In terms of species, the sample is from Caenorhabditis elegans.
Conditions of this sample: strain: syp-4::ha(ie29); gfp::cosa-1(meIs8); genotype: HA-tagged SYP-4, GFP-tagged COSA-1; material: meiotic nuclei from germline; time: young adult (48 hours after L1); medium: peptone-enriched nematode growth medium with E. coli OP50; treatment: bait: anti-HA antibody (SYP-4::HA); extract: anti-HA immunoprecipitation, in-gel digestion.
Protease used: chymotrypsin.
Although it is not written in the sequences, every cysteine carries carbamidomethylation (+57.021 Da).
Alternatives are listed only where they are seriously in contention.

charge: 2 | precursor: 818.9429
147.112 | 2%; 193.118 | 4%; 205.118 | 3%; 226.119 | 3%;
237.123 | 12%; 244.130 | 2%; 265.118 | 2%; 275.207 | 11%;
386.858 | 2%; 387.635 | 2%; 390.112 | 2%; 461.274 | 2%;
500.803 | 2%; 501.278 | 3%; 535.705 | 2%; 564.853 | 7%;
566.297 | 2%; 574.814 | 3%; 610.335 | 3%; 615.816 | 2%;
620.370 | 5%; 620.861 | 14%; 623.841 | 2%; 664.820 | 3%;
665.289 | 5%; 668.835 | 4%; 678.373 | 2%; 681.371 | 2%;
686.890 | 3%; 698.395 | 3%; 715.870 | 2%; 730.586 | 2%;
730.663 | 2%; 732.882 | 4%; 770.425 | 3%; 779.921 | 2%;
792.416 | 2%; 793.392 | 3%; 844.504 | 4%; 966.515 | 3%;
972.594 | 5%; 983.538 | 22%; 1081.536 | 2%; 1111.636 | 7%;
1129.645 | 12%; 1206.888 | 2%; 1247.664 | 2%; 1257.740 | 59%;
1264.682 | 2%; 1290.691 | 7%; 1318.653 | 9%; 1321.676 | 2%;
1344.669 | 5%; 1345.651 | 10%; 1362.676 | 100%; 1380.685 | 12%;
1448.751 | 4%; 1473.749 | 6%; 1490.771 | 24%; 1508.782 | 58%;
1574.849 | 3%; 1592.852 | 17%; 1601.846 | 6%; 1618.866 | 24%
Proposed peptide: TYDERKQRVADKK
Est. probability: 0.99
Other contenders: none in contention
Modified residues: none; Mass error: +1.2 ppm; Matched intensity: 53%; Backbone bonds with an ion: 9 of 12; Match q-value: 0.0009; Precursor neutral mass: 1635.871 Da; Specificity: one end was not made by the enzyme; Order not shown by the fragments: T1-Y2, Q7-V9
Assignments: 147.11 y1; 275.21 y2; 461.27 y4; 844.50 y7; 972.59 y8; 564.85 y9^2+; 1257.74 y10; 686.89 y11^2+; 265.12 b2; 665.29 b5; 793.39 b6; 1247.66 b10; 1362.68 b11; 1490.77 b12; 620.37 y10-H2O^2+; 620.86 y10-NH3^2+; 678.37 y11-NH3^2+; 615.82 b10-NH3^2+; 1344.67 b11-H2O; 1345.65 b11-NH3; 1473.75 b12-NH3; 237.12 a2; 244.13 internal DK